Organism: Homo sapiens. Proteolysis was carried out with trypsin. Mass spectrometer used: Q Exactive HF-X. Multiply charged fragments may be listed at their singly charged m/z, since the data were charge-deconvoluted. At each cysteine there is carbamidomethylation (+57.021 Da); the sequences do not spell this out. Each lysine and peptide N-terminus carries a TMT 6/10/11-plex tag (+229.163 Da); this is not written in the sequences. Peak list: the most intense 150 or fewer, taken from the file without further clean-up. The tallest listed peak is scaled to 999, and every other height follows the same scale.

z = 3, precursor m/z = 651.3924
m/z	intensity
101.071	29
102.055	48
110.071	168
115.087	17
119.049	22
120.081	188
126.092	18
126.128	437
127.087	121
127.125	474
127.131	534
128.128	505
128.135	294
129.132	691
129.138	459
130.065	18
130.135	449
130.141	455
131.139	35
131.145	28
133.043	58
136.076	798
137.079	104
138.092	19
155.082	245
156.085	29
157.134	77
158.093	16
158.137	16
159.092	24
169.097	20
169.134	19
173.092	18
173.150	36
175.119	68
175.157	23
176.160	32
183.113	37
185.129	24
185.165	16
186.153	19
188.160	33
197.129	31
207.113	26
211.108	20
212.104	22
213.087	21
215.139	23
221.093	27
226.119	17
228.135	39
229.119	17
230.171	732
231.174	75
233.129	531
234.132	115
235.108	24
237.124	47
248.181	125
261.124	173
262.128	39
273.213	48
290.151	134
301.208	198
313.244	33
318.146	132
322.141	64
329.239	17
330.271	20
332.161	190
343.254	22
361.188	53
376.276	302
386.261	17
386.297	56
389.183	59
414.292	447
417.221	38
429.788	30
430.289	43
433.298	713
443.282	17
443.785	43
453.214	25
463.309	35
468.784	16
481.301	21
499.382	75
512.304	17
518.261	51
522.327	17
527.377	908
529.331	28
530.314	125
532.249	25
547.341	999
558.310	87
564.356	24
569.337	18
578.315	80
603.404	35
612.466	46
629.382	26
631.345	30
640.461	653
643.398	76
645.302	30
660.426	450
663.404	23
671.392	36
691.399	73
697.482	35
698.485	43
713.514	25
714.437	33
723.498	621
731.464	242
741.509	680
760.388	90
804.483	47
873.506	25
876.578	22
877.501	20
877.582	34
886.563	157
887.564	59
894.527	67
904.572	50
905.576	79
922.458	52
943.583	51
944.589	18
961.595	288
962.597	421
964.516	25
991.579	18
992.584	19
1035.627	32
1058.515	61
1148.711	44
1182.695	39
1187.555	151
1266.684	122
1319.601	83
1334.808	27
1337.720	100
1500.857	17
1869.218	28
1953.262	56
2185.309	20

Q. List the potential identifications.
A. ALLITYGPYAINGK - firm, 99%

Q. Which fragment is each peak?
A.
* 126.128 = tag reporter
* 127.087 = int(GP-CO)
* 127.125 = tag reporter
* 127.131 = tag reporter
* 128.128 = tag reporter
* 128.135 = tag reporter
* 129.132 = tag reporter
* 129.138 = tag reporter
* 130.135 = tag reporter
* 130.141 = tag reporter
* 131.139 = tag reporter
* 131.145 = tag reporter
* 136.076 = imm Y
* 137.079 = imm Y 13C
* 155.082 = int(GP)
* 156.085 = int(GP) 13C
* 157.134 = int(AI-CO)
* 158.137 = int(AI-CO) 13C
* 185.129 = int(AI)
* 197.129 = int(IT-H2O)
* 207.113 = int(YA-CO)
* 215.139 = int(IT)
* 221.093 = int(YG)
* 228.135 = int(IN)
* 230.171 = whole tag
* 231.174 = whole tag 13C
* 233.129 = int(PY-CO)
* 234.132 = int(PY-CO) 13C
* 235.108 = int(YA)
* 261.124 = int(PY)
* 262.128 = int(PY) 13C
* 273.213 = a1
* 301.208 = b1
* 318.146 = int(YGP)
* 322.141 = int(TYG)
* 332.161 = int(PYA)
* 376.276 = y1
* 386.297 = a2
* 389.183 = int(GPYA)
* 414.292 = b2
* 433.298 = y2
* 499.382 = a3
* 527.377 = b3
* 529.331 = y3-H2O
* 530.314 = y3-NH3
* 547.341 = y3
* 612.466 = a4
* 640.461 = b4
* 643.398 = y4-NH3
* 660.426 = y4
* 713.514 = a5
* 714.437 = y5-NH3
* 723.498 = b5-H2O
* 731.464 = y5
* 741.509 = b5
* 876.578 = a6
* 877.501 = y6-NH3
* 886.563 = b6-H2O
* 887.564 = b6-H2O 13C
* 894.527 = y6
* 904.572 = b6
* 943.583 = b7-H2O
* 944.589 = b7-H2O 13C
* 961.595 = b7
* 991.579 = y7
* 992.584 = y7 13C

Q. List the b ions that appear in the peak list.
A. b1, b2, b3, b4, b5, b6 and b7.

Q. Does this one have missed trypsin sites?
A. None present.